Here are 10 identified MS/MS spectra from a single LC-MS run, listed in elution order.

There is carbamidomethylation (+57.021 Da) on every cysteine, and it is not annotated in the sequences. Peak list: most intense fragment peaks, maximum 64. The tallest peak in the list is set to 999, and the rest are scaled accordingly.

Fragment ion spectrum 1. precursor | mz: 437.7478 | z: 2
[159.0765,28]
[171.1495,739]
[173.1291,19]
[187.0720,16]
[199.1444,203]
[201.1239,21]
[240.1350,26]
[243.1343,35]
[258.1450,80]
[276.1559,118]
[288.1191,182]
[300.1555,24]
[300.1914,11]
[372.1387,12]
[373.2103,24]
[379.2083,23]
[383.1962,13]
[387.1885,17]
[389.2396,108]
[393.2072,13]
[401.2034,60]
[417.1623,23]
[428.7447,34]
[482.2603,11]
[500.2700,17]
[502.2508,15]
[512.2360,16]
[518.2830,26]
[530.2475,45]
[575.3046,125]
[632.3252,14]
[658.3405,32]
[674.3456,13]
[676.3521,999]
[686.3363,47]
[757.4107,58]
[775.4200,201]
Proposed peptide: VVTGEIEK
Match probability: 0.99
Modified residues: none | Elemental formula: C38H67N9O14 | Protein's organism: Aquifex aeolicus
What each peak is:
276.1559	y2
389.2396	y3
518.2830	y4
575.3046	y5
676.3521	y6
775.4200	y7
199.1444	b2
300.1914	b3
258.1450	y2-H2O
500.2700	y4-H2O
658.3405	y6-H2O
757.4107	y7-H2O
379.2083	y7-H2O^2
171.1495	a2
428.7447	p-H2O^2
159.0765	internal-TG
173.1291	internal-VT-CO
187.0720	internal-GE
201.1239	internal-VT
243.1343	internal-EI
288.1191	internal-TGE
300.1555	internal-GEI
387.1885	internal-VTGE
401.2034	internal-TGEI

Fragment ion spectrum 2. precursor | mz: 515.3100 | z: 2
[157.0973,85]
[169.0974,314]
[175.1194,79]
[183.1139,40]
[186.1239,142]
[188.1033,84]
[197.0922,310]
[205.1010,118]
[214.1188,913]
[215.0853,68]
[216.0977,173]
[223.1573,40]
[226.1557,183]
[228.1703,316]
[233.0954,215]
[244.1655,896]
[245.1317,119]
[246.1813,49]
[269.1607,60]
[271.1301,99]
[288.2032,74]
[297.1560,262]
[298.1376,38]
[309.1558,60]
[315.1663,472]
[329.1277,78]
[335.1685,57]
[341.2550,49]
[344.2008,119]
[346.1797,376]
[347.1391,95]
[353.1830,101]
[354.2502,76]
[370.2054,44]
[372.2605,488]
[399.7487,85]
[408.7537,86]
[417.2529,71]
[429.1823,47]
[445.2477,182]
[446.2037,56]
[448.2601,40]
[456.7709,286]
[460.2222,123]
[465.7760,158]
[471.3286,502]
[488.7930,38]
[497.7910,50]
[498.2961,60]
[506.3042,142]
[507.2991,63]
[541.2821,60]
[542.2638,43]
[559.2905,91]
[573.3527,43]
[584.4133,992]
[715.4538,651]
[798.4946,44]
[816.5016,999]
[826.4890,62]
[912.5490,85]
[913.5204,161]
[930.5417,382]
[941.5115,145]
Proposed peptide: VNTMIVKPK
Match probability: 0.99
Modified residues: none | Elemental formula: C46H84N12O12S | Protein's organism: Aquifex aeolicus
What each peak is:
244.1655	y2
372.2605	y3
471.3286	y4
584.4133	y5
715.4538	y6
816.5016	y7
408.7537	y7^2
930.5417	y8
465.7760	y8^2
214.1188	b2
315.1663	b3
446.2037	b4
559.2905	b5
226.1557	y2-H2O
354.2502	y3-H2O
798.4946	y7-H2O
399.7487	y7-H2O^2
913.5204	y8-NH3
456.7709	y8-H2O^2
197.0922	b2-NH3
297.1560	b3-H2O
298.1376	b3-NH3
429.1823	b4-NH3
541.2821	b5-H2O
542.2638	b5-NH3
186.1239	a2
506.3042	p-H2O^2
188.1033	internal-NT-CO
205.1010	internal-TM-CO
215.0853	internal-TM-H2O
216.0977	internal-NT
228.1703	internal-VK
233.0954	internal-TM
245.1317	internal-MI
329.1277	internal-NTM-H2O
341.2550	internal-IVK
344.2008	internal-MIV
346.1797	internal-TMI
347.1391	internal-NTM
445.2477	internal-TMIV
460.2222	internal-NTMI

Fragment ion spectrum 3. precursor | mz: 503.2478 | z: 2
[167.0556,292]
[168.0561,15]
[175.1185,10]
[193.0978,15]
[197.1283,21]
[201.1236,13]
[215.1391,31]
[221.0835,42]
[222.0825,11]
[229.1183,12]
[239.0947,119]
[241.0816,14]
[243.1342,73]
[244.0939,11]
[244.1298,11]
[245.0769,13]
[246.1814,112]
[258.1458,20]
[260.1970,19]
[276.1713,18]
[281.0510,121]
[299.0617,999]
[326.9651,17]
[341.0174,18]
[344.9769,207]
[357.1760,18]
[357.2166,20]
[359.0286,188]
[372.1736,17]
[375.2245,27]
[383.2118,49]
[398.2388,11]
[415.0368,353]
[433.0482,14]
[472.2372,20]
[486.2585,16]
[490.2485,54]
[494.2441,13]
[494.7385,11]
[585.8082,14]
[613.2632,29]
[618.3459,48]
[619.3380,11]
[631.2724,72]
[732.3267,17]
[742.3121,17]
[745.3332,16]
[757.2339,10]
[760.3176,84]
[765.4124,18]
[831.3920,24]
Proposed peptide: [Gln->pyro-Glu]-QEFKDEVK
Match probability: 0.99
Modified residues: cyclisation to pyroglutamate on the N-terminus | Elemental formula: C45H68N10O16 | Protein's organism: Aquifex aeolicus
What each peak is:
246.1814	y2
375.2245	y3
490.2485	y4
618.3459	y5
765.4124	y6
383.2118	y6^2
241.0816	b2
631.2724	b5
760.3176	b6
357.2166	y3-H2O
472.2372	y4-H2O
613.2632	b5-H2O
742.3121	b6-H2O
494.2441	p-H2O^2
494.7385	p-NH3^2

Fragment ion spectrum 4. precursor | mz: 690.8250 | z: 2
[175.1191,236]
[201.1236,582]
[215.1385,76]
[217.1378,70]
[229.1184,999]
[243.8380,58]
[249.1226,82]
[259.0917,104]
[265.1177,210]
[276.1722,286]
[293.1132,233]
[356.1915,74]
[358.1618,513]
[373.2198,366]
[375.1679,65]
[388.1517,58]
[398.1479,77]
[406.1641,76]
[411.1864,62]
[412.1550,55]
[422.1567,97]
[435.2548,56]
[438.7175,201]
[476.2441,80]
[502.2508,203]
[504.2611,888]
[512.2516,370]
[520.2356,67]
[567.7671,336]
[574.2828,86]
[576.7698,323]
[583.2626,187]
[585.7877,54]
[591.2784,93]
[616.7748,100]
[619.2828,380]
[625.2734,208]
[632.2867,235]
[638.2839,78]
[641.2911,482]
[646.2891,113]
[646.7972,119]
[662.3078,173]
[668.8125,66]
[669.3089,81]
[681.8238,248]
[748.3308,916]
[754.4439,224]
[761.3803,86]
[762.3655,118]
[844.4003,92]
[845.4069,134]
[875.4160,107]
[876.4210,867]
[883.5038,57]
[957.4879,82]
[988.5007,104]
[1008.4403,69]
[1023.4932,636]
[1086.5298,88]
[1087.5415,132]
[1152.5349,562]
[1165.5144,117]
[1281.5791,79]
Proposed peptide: VEEFKEDMPTR
Match probability: 0.99
Modified residues: none | Elemental formula: C59H93N15O21S | Protein's organism: Aquifex aeolicus
What each peak is:
175.1191	y1
373.2198	y3
504.2611	y4
619.2828	y5
748.3308	y6
876.4210	y7
438.7175	y7^2
1023.4932	y8
512.2516	y8^2
1152.5349	y9
576.7698	y9^2
1281.5791	y10
641.2911	y10^2
229.1184	b2
358.1618	b3
762.3655	b6
1008.4403	b8
356.1915	y3-NH3
567.7671	y9-H2O^2
632.2867	y10-H2O^2
201.1236	a2
681.8238	p-H2O^2
259.0917	internal-EE
276.1722	internal-FK
388.1517	internal-EEF-H2O
406.1641	internal-EEF

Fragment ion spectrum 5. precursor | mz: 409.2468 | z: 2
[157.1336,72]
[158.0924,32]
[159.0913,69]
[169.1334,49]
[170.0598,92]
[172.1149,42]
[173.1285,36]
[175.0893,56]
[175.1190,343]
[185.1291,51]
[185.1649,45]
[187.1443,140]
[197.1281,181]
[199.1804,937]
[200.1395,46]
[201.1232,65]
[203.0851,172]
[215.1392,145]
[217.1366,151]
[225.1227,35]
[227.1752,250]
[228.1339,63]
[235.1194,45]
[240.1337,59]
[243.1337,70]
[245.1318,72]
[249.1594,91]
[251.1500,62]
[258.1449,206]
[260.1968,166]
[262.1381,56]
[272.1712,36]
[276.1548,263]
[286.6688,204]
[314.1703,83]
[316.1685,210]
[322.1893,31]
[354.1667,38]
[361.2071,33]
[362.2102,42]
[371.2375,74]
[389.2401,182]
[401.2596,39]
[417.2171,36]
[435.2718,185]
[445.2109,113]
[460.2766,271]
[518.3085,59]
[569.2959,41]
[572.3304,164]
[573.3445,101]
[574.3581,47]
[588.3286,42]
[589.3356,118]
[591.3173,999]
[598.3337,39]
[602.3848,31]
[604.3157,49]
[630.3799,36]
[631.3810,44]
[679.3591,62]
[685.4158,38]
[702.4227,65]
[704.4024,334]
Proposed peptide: LLMAIEK
Match probability: 0.99
Modified residues: none | Elemental formula: C37H68N8O10S | Protein's organism: Aquifex aeolicus
What each peak is:
276.1548	y2
389.2401	y3
460.2766	y4
591.3173	y5
704.4024	y6
227.1752	b2
258.1449	y2-H2O
199.1804	a2
157.1336	internal-AI-CO
175.0893	internal-MA-CO
185.1291	internal-AI
203.0851	internal-MA
215.1392	internal-IE-CO
217.1366	internal-LM-CO
225.1227	internal-IE-H2O
243.1337	internal-IE
245.1318	internal-LM
314.1703	internal-AIE
316.1685	internal-LMA
445.2109	internal-MAIE

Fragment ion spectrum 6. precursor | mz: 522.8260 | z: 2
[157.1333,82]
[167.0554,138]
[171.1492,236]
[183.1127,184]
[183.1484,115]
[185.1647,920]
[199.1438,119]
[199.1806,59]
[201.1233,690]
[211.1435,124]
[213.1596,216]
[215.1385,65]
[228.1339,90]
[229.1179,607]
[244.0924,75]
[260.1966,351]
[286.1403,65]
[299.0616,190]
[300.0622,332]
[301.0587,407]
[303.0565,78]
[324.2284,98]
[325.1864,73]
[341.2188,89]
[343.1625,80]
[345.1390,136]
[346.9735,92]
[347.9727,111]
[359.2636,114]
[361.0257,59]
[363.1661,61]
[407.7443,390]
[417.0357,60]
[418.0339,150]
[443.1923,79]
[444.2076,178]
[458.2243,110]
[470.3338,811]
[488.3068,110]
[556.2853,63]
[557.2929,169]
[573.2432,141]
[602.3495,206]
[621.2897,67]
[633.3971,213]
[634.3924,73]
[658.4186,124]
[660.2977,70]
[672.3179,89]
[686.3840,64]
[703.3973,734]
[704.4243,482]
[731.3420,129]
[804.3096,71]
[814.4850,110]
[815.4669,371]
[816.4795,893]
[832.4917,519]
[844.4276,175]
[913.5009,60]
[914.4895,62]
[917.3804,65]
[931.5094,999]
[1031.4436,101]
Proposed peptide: LVQAYPLLK
Match probability: 0.99
Modified residues: none | Elemental formula: C51H85N11O12 | Protein's organism: Aquifex aeolicus
What each peak is:
260.1966	y2
470.3338	y4
633.3971	y5
832.4917	y7
213.1596	b2
341.2188	b3
815.4669	y7-NH3
185.1647	a2
324.2284	internal-PLL
363.1661	internal-QAY
Another precursor seems to contribute: IDITNEVLK, charge 2, m/z 522.80; its peaks: b2 229.1179, y3 359.2636, y4 488.3068, b5 557.2929, y5 602.3495, y6 703.3973, y7 816.4795, y8 931.5094

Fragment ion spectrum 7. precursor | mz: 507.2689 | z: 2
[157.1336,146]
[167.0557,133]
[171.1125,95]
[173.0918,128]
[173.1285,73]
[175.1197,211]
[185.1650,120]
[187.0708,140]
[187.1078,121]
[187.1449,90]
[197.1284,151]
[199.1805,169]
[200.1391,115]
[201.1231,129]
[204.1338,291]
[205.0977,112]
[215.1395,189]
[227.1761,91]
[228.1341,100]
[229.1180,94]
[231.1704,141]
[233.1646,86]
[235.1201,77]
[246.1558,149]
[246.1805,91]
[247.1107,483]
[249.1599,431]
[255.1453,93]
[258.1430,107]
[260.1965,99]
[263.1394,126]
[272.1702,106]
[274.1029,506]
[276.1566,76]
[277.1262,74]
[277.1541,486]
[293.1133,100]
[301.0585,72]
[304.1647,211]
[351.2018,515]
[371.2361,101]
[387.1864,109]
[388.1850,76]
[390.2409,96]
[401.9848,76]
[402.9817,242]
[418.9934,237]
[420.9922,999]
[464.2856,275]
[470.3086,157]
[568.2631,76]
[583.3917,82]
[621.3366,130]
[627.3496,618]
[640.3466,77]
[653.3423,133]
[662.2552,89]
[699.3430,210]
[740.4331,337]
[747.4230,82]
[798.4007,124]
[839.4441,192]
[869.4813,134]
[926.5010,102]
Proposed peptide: SGEIYLFGK
Match probability: 0.99
Modified residues: none | Elemental formula: C48H72N10O14 | Protein's organism: Aquifex aeolicus
What each peak is:
204.1338	y2
351.2018	y3
464.2856	y4
627.3496	y5
740.4331	y6
869.4813	y7
926.5010	y8
274.1029	b3
387.1864	b4
187.1078	y2-NH3
390.2409	internal-IYL

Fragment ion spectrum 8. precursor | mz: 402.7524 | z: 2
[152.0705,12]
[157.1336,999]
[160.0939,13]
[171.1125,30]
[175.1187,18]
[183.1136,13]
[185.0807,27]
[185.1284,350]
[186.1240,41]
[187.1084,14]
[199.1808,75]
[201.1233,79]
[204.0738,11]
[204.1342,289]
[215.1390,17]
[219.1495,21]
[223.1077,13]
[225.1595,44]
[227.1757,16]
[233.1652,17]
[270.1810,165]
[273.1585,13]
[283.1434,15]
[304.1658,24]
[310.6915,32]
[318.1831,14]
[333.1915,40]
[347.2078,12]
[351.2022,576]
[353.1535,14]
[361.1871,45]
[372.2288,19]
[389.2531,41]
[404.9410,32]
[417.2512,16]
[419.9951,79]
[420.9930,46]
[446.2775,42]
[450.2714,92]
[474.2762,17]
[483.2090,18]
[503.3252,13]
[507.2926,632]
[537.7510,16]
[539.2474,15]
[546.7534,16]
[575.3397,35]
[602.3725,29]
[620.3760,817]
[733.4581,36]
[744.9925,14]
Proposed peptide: ALLGVFGK
Match probability: 0.99
Modified residues: none | Elemental formula: C39H65N9O9 | Protein's organism: Aquifex aeolicus
What each peak is:
204.1342	y2
351.2022	y3
450.2714	y4
507.2926	y5
620.3760	y6
310.6915	y6^2
733.4581	y7
185.1284	b2
186.1240	y2-H2O
187.1084	y2-NH3
333.1915	y3-H2O
157.1336	a2
171.1125	internal-LG
199.1808	internal-LL-CO
227.1757	internal-LL
270.1810	internal-LGV
304.1658	internal-GVF
361.1871	internal-GVFG
417.2512	internal-LGVF

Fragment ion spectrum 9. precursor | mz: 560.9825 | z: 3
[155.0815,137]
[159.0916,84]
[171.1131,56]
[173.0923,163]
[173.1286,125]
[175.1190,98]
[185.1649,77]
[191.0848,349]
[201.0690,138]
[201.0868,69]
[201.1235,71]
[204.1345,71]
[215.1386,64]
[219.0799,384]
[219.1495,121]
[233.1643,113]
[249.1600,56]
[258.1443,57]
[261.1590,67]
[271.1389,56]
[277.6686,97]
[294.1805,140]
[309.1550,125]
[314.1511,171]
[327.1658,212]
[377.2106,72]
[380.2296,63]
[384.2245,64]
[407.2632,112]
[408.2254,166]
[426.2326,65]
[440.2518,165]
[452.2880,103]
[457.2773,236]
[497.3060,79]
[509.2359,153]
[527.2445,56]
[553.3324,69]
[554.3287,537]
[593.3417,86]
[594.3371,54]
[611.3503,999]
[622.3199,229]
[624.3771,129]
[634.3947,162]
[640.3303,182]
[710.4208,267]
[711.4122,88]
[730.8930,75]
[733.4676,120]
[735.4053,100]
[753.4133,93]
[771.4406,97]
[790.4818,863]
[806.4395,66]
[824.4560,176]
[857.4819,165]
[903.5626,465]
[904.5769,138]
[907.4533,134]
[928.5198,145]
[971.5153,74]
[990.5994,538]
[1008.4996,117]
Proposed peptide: EAPTQILAFVGPPGVGK
Match probability: 0.99
Modified residues: none | Elemental formula: C78H125N19O22 | Protein's organism: Aquifex aeolicus
What each peak is:
204.1345	y2
457.2773	y5
554.3287	y6
277.6686	y6^2
611.3503	y7
710.4208	y8
857.4819	y9
928.5198	y10
201.0868	b2
527.2445	b5
640.3303	b6
753.4133	b7
824.4560	b8
971.5153	b9
440.2518	y5-NH3
509.2359	b5-H2O
622.3199	b6-H2O
735.4053	b7-H2O
806.4395	b8-H2O
173.0923	a2
309.1550	internal-GPPG
327.1658	internal-PTQ
408.2254	internal-PPGVG
553.3324	internal-PTQIL

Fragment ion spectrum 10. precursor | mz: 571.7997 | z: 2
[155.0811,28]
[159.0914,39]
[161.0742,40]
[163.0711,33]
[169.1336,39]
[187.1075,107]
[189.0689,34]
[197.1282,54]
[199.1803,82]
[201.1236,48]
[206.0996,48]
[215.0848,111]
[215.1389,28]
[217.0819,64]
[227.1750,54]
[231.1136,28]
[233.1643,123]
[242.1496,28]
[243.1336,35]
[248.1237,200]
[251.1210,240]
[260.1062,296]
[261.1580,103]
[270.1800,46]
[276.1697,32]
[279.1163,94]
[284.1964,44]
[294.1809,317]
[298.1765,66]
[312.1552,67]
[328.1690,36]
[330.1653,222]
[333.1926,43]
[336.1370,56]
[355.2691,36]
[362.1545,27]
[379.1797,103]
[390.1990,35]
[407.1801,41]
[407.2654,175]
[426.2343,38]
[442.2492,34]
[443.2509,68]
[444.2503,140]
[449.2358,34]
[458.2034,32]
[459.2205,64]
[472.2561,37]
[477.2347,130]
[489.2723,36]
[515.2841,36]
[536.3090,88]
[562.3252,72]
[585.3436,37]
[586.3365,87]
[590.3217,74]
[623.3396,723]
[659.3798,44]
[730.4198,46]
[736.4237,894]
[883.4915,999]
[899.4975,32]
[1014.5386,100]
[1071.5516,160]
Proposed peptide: AGMFLSELFK
Match probability: 0.99
Modified residues: none | Elemental formula: C54H83N11O14S | Protein's organism: Aquifex aeolicus
What each peak is:
294.1809	y2
407.2654	y3
536.3090	y4
623.3396	y5
736.4237	y6
883.4915	y7
442.2492	y7^2
1014.5386	y8
1071.5516	y9
260.1062	b3
276.1697	y2-H2O
161.0742	internal-GM-CO
189.0689	internal-GM
201.1236	internal-LS
215.1389	internal-EL-CO
217.0819	internal-SE
233.1643	internal-FL-CO
243.1336	internal-EL
251.1210	internal-MF-CO
261.1580	internal-FL
279.1163	internal-MF
312.1552	internal-LSE-H2O
330.1653	internal-LSE
336.1370	internal-GMF
390.1990	internal-ELF
443.2509	internal-LSEL
477.2347	internal-FLSE

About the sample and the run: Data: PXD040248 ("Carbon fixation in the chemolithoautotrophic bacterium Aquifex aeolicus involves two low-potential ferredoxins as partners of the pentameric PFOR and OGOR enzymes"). The origin of the sample is Aquifex aeolicus. Sample conditions: strain: VF5; material: cells; medium: SME mineral medium with thiosulfate under H2/CO2; time: late exponential phase; extract: total protein extract (5% SDS), S-Trap digestion. Digestion enzyme: trypsin. The mass spectrometer used was Q Exactive, with HCD as the fragmentation method.